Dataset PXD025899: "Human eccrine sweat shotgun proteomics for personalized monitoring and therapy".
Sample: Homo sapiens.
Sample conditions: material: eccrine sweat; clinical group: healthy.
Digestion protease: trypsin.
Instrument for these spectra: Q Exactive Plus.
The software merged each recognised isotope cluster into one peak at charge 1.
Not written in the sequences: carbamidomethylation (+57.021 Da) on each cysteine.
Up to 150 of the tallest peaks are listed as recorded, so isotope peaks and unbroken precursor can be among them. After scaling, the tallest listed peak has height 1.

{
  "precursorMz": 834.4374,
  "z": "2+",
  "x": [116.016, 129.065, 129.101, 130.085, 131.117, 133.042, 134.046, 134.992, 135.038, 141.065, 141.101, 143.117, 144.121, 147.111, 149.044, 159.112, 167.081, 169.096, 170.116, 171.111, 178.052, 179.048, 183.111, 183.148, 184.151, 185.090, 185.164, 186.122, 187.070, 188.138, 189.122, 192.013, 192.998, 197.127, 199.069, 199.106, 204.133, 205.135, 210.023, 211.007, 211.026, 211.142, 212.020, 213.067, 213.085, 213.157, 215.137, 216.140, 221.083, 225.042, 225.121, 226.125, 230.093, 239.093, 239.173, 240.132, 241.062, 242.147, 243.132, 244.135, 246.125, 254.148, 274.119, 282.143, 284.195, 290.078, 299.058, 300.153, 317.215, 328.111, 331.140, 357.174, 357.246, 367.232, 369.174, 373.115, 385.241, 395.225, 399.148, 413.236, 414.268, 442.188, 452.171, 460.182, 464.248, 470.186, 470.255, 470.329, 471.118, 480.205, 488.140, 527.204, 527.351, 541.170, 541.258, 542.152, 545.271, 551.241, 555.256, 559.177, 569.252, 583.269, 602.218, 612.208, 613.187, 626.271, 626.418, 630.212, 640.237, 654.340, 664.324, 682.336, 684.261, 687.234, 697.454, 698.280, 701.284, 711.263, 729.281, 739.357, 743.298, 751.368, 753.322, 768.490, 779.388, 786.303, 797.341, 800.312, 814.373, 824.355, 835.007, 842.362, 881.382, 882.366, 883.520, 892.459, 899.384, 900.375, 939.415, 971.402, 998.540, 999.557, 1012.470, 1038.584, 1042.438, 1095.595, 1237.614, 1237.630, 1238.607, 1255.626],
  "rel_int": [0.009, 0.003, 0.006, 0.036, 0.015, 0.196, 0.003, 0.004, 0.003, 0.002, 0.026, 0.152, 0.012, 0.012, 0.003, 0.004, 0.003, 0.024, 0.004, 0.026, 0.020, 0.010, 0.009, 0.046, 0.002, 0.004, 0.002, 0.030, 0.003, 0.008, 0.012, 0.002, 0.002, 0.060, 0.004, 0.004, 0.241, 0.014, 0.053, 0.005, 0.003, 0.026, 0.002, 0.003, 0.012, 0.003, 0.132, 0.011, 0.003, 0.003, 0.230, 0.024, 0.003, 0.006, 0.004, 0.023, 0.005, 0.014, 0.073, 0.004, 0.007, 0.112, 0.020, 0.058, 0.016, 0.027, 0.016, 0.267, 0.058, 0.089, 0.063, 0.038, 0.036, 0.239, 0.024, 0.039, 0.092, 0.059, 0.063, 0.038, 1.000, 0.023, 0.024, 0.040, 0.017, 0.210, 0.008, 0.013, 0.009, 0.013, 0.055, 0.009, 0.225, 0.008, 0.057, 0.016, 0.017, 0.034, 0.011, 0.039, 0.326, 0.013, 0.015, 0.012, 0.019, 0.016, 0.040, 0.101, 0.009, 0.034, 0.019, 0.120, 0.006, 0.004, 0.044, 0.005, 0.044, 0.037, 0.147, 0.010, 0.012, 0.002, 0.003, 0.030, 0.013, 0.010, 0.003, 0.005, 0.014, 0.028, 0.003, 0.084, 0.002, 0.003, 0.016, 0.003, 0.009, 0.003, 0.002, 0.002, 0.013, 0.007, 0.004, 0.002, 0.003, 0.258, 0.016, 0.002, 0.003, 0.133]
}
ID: no confident match
Neutral mass: 1666.860 Da